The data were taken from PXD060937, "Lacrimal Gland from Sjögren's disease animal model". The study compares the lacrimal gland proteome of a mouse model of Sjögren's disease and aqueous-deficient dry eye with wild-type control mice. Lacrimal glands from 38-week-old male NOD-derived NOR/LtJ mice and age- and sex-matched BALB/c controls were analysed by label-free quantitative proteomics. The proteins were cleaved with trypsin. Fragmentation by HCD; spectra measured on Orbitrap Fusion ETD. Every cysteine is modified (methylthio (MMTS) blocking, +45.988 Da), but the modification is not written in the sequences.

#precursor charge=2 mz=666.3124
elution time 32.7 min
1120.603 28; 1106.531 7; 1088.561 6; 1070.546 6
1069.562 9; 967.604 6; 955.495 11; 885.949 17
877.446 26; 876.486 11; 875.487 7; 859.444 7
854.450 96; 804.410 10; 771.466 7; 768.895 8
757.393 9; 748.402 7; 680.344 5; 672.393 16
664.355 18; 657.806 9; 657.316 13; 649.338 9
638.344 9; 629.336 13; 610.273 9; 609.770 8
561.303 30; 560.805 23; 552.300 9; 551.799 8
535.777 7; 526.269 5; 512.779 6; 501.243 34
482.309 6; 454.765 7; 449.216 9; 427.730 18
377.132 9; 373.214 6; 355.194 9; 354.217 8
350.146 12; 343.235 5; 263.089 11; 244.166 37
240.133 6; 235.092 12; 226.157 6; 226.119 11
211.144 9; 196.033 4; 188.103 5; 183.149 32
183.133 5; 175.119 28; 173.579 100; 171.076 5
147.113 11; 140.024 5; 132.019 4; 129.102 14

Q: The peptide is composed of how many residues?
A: Residue count: 11.

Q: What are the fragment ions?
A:
| m/z | ion |
|---|---|
| 175.119 | y1 +R |
| 501.243 | y4 +PND |
| 629.336 | y5 +K |
| 757.393 | y6 +Q |
| 854.450 | y7 +P |
| 427.730 | y7²⁺ |
| 955.495 | y8 +T |
| 609.770 | y10²⁺ +CN |
| 263.089 | b2 +LC |
| 377.132 | b3 +N |
| 526.269 | y9-H2O²⁺ |
| 235.092 | a2 |
| 657.316 | precursor-H2O²⁺ |
| 657.806 | precursor-NH3²⁺ |
| 610.273 | y10²⁺ M+1 |

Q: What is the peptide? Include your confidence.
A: LCNTPQKPNDR [0.99]

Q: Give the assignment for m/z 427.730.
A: That peak, m/z 427.730, is y7²⁺: the last 7 residues (PQKPNDR), charge 2+.

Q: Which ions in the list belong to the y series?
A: y1, y4, y5, y6, y7, y8 and y10.

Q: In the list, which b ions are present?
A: b2 and b3.